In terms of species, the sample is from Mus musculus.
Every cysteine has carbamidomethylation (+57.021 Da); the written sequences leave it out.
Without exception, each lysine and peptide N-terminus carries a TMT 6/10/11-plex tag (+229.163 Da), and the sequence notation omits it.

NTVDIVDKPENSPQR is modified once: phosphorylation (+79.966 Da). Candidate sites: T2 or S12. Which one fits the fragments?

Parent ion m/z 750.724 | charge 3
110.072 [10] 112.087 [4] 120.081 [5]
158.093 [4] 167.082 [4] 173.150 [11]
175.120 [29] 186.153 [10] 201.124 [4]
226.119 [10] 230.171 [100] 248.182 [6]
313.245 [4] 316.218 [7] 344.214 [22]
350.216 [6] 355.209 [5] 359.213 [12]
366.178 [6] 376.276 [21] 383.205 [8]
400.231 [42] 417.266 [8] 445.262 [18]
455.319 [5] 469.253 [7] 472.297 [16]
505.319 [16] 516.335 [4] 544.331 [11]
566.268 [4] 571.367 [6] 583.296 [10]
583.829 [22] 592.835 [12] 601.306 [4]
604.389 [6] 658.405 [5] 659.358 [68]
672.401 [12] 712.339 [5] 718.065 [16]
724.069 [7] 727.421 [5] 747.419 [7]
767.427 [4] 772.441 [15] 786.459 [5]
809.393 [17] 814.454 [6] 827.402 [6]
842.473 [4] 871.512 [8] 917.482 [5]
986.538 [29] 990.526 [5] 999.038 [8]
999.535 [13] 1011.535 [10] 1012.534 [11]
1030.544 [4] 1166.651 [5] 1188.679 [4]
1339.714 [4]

The peptide is NTVDIVDKPENS[Phospho]PQR, with the modification on S12. Fits S12, not T2: b_2 at 445.262, b_4 at 659.358 and b_7 at 986.538.

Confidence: high
Peak labels:
m/z 230.171: whole tag
m/z 659.358: b_4
m/z 400.231: y_3
m/z 175.120: y_1
m/z 986.538: b_7
m/z 583.829: y_8-H3PO4²⁺
m/z 344.214: b_1
m/z 445.262: b_2
m/z 809.393: y_7-H3PO4
m/z 718.065: prec-H3PO4³⁺
m/z 772.441: b_5
m/z 672.401: b_8²⁺
m/z 544.331: b_3
m/z 226.119: int(PQ)
m/z 583.296: y_5-H3PO4
m/z 417.266: a_2
m/z 871.512: b_6
m/z 383.205: y_3-NH3
m/z 316.218: a_1
m/z 747.419: y_11-H3PO4²⁺
m/z 469.253: y_4-H3PO4
m/z 455.319: int(KP)
m/z 1166.651: y_8-H3PO4
m/z 712.339: y_6-H3PO4
m/z 112.087: R-NH3 immonium
m/z 158.093: y_1-NH3
m/z 201.124: int(TV)
m/z 842.473: b_11²⁺
m/z 516.335: a_3